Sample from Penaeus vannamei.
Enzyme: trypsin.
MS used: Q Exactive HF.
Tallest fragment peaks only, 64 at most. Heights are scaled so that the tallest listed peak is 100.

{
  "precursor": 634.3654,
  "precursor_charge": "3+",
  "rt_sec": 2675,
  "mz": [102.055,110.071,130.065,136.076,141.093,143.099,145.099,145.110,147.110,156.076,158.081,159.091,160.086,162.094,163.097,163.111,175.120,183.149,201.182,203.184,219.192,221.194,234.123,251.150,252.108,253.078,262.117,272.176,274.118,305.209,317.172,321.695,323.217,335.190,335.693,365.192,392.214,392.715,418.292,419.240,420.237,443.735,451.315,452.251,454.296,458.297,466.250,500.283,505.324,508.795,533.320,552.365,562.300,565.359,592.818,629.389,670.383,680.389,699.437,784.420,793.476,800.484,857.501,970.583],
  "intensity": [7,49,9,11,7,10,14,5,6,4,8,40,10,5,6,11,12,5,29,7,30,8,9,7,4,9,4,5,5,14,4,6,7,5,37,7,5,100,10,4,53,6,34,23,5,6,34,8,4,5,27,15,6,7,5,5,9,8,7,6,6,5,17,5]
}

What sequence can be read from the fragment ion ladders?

Neutral mass 1900.074 Da (precursor m/z 634.3654, 3+).

For the y series, read from the C-terminus and start from water plus a proton (19.018):
y1 451.315: +432.297 = K(+304.21)
y2 552.365: +101.050 = T
y3 699.437: +147.072 = F
y4 800.484: +101.047 = T
y5 857.501: +57.017 = G
y6 970.583: +113.082 = L/I
Step from the final y ion to the whole peptide (MH+): 930.50 = a gap that this step does not resolve

b series from the N-terminal end, starting value H+ (1.007):
b1 420.237: +419.230 = D with the terminal +304.21
b2 533.320: +113.083 = L/I
b3 670.383: +137.063 = H
b4 784.420: +114.037 = N

b 784.420 plus y 970.583 differs from the neutral mass plus two protons by 147.09 = F

It matches (+304.21)-DIHNFIGTFTK(+304.21), which is 1900.067 Da by calculation. Telling L from I takes more than these masses.

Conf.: confident, 99%
Matched peaks:
110.071 → imm. H
234.123 → NF-CO internal
251.150 → IH internal
252.108 → HN internal
262.117 → NF internal
305.209 → whole tag
335.693 → b_3++
365.192 → IHN internal
392.715 → b_4++
420.237 → b_1+
451.315 → y_1+
466.250 → b_5++
505.324 → a_2+
533.320 → b_2+
552.365 → y_2+
592.818 → b_8-H2O++
670.383 → b_3+
699.437 → y_3+
784.420 → b_4+
800.484 → y_4+
857.501 → y_5+
970.583 → y_6+